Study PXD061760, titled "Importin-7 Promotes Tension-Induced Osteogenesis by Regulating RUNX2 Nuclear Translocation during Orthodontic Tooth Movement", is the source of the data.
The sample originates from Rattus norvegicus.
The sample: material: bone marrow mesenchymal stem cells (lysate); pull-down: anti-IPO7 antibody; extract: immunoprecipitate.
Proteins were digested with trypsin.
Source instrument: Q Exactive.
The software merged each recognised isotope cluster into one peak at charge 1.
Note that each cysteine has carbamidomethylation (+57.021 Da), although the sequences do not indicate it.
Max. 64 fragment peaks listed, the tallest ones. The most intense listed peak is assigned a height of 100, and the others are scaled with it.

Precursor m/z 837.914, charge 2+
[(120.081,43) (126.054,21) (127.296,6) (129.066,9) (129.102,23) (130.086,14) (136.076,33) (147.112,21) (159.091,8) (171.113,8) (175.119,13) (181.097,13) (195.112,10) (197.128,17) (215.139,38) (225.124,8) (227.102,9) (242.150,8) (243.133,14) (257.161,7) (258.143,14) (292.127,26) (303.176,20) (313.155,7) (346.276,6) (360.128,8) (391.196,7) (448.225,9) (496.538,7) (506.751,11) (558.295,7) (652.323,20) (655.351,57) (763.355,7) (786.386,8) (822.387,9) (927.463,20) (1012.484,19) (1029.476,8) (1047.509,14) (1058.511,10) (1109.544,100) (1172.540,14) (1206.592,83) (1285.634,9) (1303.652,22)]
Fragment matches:
m/z 147.112: y1 +K
m/z 558.295: y4 +PWQ
m/z 655.351: y5 +P
m/z 786.386: y6 +M
m/z 1012.484: y8 +PE
m/z 506.751: y8^2
m/z 1109.544: y9 +P
m/z 1206.592: y10 +P
m/z 1303.652: y11 +P
m/z 652.323: y11^2
m/z 243.133: b2 +EI
m/z 129.102: y1-H2O
m/z 130.086: y1-NH3
m/z 257.161: y2-H2O
m/z 258.143: y2-NH3
m/z 1285.634: y11-H2O
m/z 225.124: b2-H2O
m/z 215.139: a2
m/z 195.112: internal PP
m/z 227.102: internal EP
m/z 159.091: imm(W)
Proposed peptide: EIEPPPPEMPPWQK - 0.99
PTMs: none; Molecular formula: C78H115N17O22S; Monoisotopic mass: 1673.8123 Da; Explained intensity: 59%; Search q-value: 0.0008